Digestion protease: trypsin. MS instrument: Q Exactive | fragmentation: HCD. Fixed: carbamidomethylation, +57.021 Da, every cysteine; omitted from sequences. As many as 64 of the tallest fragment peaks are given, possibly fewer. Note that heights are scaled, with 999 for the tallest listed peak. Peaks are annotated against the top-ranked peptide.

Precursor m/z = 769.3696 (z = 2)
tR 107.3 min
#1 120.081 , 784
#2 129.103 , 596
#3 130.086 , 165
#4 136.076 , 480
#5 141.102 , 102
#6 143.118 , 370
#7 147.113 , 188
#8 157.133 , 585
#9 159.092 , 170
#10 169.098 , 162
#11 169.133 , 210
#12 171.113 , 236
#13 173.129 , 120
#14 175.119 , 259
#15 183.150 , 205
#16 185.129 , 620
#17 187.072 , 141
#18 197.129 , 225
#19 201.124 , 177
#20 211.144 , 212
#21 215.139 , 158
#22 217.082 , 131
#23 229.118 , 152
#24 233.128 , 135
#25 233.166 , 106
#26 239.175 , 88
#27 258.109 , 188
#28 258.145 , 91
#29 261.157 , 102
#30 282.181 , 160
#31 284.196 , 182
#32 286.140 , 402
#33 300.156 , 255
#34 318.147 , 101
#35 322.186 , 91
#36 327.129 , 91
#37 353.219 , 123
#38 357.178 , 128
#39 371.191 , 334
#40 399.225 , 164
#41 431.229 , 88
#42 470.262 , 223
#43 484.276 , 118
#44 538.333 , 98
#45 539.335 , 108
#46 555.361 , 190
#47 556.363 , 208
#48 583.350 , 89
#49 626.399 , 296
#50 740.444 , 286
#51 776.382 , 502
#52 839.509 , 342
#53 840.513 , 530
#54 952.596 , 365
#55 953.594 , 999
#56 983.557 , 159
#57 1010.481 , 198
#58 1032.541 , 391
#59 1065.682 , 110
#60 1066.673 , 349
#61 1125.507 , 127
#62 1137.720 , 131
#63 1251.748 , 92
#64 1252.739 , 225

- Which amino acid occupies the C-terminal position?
  Arginine, written R.

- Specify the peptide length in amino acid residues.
  Number of residues: 13.

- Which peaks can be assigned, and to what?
  175.12 y1+ | 322.19 y2+ | 776.38 y6+ | 1010.48 y8+ | 1125.51 y9+ | 171.11 b2+ | 284.20 b3+ | 143.12 a2+ | 120.08 imm F

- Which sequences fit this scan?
  IGLEDSFPPMEFR
Est. probability: 0.99
Likely interfering peptide: ALVDAIIVNAPIAVR (2+), giving 185.13 b2+ | 399.23 b4+ | 470.26 b5+ | 555.36 y5+ | 583.35 b6+ | 626.40 y6+ | 740.44 y7+ | 839.51 y8+ | 952.60 y9+ | 1065.68 y10+ | 1251.75 y12+